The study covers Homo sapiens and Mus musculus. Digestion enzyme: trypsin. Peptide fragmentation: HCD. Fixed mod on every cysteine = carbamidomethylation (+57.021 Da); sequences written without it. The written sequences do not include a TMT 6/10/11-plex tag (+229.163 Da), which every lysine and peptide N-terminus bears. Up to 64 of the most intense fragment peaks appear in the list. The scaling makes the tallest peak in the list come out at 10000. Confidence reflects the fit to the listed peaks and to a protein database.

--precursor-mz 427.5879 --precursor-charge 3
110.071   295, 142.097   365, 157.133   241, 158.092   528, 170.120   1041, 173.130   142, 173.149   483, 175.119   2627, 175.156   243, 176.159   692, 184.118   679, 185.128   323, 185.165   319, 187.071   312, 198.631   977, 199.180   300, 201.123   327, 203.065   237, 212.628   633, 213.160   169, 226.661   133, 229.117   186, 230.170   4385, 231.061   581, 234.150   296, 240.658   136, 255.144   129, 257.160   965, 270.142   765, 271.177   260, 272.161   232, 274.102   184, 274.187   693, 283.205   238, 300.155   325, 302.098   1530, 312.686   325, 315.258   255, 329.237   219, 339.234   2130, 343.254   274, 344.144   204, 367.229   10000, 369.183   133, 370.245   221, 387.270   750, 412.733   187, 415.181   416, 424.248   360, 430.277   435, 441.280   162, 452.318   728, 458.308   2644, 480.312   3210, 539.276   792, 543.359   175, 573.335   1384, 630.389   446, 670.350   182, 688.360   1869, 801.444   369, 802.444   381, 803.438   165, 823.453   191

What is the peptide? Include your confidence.
- HIIDDALVR (confident, 99%)

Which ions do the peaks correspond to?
{"Imm-H": 110.071, "int(AL-CO)": 157.133, "y(1)-NH3": 158.092, "y(1)": 175.119, "b(1) 2+": 184.118, "int(AL)": 185.128, "int(LV-CO)": 185.165, "int(DA)": 187.071, "int(ID-CO)": 201.123, "int(DD-CO)": 203.065, "int(LV)": 213.160, "int(ID)": 229.117, "whole tag": 230.170, "int(DD)": 231.061, "b(2) 2+": 240.658, "y(2)-NH3": 257.160, "y(2)": 274.187, "int(DAL)": 300.155, "int(DDA)": 302.098, "a(1)": 339.234, "int(IDD)": 344.144, "b(1)": 367.229, "y(3)-NH3": 370.245, "y(3)": 387.270, "int(IDDA)": 415.181, "y(4)-NH3": 441.280, "a(2)": 452.318, "y(4)": 458.308, "b(2)": 480.312, "y(5)": 573.335, "y(6)-H2O": 670.350, "y(6)": 688.360, "y(7)": 801.444, "y(7) M+1": 802.444, "b(5)": 823.453}

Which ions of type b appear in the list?
b1, b2 and b5.